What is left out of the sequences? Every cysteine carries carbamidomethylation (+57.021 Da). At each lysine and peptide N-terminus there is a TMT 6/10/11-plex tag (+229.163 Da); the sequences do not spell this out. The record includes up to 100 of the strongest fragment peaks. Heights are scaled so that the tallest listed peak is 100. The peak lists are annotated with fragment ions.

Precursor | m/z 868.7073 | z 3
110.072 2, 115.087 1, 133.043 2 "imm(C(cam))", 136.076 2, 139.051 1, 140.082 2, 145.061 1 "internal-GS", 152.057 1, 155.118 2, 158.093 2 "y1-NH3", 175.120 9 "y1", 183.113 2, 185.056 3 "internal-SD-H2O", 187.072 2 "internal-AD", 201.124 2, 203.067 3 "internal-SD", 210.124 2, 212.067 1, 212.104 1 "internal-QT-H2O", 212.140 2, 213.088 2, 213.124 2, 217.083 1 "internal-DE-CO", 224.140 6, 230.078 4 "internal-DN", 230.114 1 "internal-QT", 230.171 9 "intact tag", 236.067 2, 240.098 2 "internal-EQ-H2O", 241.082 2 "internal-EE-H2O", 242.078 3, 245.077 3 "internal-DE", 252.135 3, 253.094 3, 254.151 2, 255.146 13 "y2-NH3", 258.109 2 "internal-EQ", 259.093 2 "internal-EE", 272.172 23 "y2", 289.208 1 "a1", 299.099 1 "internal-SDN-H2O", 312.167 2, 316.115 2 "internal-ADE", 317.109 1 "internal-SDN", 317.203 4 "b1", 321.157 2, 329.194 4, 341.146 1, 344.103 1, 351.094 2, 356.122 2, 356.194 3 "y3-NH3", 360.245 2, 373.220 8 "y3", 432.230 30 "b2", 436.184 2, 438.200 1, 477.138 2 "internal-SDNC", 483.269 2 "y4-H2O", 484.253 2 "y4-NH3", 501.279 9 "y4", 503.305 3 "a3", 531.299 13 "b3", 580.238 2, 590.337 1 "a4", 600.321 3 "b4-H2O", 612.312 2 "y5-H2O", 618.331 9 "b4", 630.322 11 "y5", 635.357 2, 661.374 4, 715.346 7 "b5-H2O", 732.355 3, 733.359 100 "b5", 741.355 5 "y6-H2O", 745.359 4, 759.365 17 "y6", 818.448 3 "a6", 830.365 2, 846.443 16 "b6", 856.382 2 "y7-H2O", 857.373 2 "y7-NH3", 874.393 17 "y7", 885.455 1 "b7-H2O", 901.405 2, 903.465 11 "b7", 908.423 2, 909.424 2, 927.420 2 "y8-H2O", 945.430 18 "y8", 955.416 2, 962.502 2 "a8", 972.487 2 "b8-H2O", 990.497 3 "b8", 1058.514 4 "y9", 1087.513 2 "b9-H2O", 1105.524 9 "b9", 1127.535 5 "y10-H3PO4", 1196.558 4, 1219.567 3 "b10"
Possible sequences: {"SDVSDIGSDNCS(ph)LADEEQTPR": 0.99}
Mods: phosphorylation on S12
Theoretical neutral mass: 2603.0897 Da
Explained intensity: 83%
Protein's organism: Mus musculus
Neutral mass: 2603.100 Da
Order not shown by the fragments: C11-S12

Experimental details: This sample is of Mus musculus origin. Sample conditions: strain: C57BL/6J; material: pancreatic islets.